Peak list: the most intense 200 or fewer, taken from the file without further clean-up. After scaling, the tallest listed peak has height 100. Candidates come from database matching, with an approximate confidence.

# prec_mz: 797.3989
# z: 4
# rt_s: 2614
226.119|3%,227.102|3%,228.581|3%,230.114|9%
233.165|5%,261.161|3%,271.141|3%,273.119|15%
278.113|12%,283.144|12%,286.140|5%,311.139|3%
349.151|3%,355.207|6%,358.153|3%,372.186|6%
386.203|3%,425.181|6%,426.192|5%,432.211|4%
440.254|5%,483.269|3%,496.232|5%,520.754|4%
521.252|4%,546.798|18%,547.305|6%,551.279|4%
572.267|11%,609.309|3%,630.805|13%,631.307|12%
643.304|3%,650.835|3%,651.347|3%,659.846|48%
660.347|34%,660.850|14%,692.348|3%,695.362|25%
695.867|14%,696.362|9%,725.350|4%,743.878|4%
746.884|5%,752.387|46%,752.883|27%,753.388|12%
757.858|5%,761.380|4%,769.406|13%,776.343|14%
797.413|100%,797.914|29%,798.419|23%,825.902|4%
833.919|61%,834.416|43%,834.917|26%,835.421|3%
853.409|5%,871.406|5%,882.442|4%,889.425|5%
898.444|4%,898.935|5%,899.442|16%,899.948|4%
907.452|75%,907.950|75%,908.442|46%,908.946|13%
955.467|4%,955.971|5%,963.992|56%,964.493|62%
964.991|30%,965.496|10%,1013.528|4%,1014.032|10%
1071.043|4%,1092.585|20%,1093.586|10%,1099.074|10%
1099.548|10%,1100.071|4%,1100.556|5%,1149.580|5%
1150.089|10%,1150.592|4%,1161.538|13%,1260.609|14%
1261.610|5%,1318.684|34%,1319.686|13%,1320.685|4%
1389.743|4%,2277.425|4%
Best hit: TTTQSAGEITGNVLFYNAPEPLNREQHAK
Probability: 0.99
Modifications: none
Chemical formula: C138H216N40O47
Matched intensity: 73%
From protein: SapC surface layer protein (CCNA_00215, A0A0H3C4Q7)
Location: 2-30
Annotation: 907.950 y15^2 13C, 907.452 y15^2, 964.493 y16^2 13C, 833.919 y14^2, 963.992 y16^2, 659.846 y11^2, 752.387 y13^2, 834.416 y14^2 13C, 1318.684 y11, 660.347 y11^2 13C, 964.991 y16^2 13C2, 752.883 y13^2 13C, 834.917 y14^2 13C2, 695.362 y12^2, 1092.585 y9, 546.798 y9^2, 273.119 int(TGN), 776.343 b8, 695.867 y12^2 13C, 1260.609 b13, 660.850 y11^2 13C2, 1161.538 b12, 1319.686 y11 13C, 753.388 y13^2 13C2, 283.144 int(FY-28), 278.113 int(YN), 572.267 b6-18, 1093.586 y9 13C, 965.496 y16^2 13C3, 1014.032 y17^2 13C, 1099.074 y19^2, 1150.089 y20^2 13C, 230.114 int(TQ), 372.186 int(TGNV), 355.207 y3, 425.181 int(FYN), 547.305 y9^2 13C, 898.935 y15-17^2, 1261.610 b13 13C, 1149.580 y20^2, 286.140 b3-18, 233.165 int(LF-28), 889.425 b9, 955.971 y16-17^2 13C, 871.406 b9-18, 1013.528 y17^2, 1320.685 y11 13C2, 882.442 y7, 1150.592 y20^2 13C2, 955.467 y16-17^2, 743.878 y13-17^2, 551.279 int(PEPLN), 432.211 b4, 1389.743 y12, 898.444 y15-18^2, 483.269 y4, 650.835 y11-18^2, 261.161 int(LF), 835.421 y14^2 13C3, 349.151 int(YNA), 386.203 int(ITGN), 227.102 int(PE), 311.139 int(FY), 271.141 int(GNV)

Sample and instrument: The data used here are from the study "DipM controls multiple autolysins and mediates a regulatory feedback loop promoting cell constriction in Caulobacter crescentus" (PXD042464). The sample derives from Caulobacter vibrioides. The sample: strain: NA1000 derivative; material: cells; extract: anti-FLAG co-immunoprecipitation after formaldehyde crosslinking. Protease: trypsin. Peptides were fragmented with HCD and the spectra were recorded on Q Exactive Plus.